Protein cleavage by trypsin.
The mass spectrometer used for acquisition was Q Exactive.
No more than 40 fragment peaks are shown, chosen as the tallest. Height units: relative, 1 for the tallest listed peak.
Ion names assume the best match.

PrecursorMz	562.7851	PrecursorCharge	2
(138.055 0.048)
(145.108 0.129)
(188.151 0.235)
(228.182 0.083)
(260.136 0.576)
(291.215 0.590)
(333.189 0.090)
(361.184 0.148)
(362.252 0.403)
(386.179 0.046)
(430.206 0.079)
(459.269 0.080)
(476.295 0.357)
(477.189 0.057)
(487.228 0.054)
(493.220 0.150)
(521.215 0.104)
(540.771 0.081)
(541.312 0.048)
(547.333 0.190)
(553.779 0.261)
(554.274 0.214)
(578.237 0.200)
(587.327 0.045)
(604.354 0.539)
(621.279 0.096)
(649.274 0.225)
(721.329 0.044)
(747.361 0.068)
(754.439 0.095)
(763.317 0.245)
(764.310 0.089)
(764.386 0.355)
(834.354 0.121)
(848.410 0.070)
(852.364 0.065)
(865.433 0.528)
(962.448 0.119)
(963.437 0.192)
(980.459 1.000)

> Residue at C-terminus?
The residue is lysine (K).

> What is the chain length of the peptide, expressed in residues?
Number of residues: 8.

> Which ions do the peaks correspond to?
ion	m/z
y1	291.22
b1	260.14
y5	604.35
y7	865.43
y2	362.25
y3	476.30
y6	764.39
precursor-H2O++	553.78
b6	763.32
b5	649.27
precursor-NH3++	554.27
b4	578.24
y4	547.33
a3	493.22
b2	361.18
tag ion	145.11
b7	834.35
b3	521.22
a5	621.28
a2	333.19
y3-NH3	459.27
y7-NH3	848.41
y6-NH3	747.36
y5-NH3	587.33

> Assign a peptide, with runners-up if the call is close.
[iTRAQ4plex]-DTC[Carbamidomethyl]GANAK[iTRAQ4plex]
Conf.: 0.99
Other possibilities: -

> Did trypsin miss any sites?
Zero missed sites.

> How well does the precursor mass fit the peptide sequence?
The error is +1.9 ppm relative to the theoretical m/z of 562.7840.

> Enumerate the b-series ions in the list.
b1, b2, b3, b4, b5, b6 and b7.

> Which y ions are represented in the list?
y1, y2, y3, y4, y5, y6 and y7.